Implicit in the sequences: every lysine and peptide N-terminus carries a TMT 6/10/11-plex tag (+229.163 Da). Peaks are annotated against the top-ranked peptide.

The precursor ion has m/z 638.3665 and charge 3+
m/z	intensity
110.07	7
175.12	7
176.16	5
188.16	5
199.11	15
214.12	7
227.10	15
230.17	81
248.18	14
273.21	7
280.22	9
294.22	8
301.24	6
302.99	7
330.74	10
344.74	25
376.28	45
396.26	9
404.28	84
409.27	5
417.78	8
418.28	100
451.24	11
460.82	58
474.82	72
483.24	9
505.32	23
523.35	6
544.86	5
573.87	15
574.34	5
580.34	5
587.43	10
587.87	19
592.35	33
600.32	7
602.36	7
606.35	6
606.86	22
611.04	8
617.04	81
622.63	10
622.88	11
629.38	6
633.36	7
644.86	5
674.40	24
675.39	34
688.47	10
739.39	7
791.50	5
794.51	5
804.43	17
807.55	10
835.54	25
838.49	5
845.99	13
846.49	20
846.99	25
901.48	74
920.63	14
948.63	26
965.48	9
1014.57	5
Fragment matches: 376.28 y1; 505.32 y2; 592.35 y3; 739.39 y4; 965.48 y6; 483.24 y6^2+; 587.43 b1; 294.22 b1^2+; 688.47 b2; 344.74 b2^2+; 835.54 b3; 418.28 b3^2+; 948.63 b4; 474.82 b4^2+; 523.35 b5^2+; 587.87 b6^2+; 574.34 y3-H2O; 675.39 y4-CH4SO; 804.43 y5-CH4SO; 901.48 y6-CH4SO; 451.24 y6-CH4SO^2+; 1014.57 y7-CH4SO; 409.27 b3-H2O^2+; 807.55 a3; 920.63 a4; 617.04 parent-CH4SO^3+; 230.17 tag ion
Peptide call: KTFLPEM[Oxidation]SEK - 99%
Modifications: oxidation on M7
Chemical formula: C78[13C]12H148N15[15N]3O24S
Bond coverage: 9 of 9
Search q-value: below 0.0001
Stretches of unproven order: none

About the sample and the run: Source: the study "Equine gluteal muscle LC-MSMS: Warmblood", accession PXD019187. The sample originates from Equus caballus. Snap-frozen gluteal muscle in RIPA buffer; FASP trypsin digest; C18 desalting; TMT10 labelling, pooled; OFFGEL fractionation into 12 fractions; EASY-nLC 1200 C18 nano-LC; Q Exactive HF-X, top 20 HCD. Sample conditions: strain: Warmblood; material: gluteus medius muscle; mixed groups: myofibrillar myopathy and control horses in one TMT10 set; extract: RIPA buffer protein extract, tryptic peptides. Cleaved with trypsin.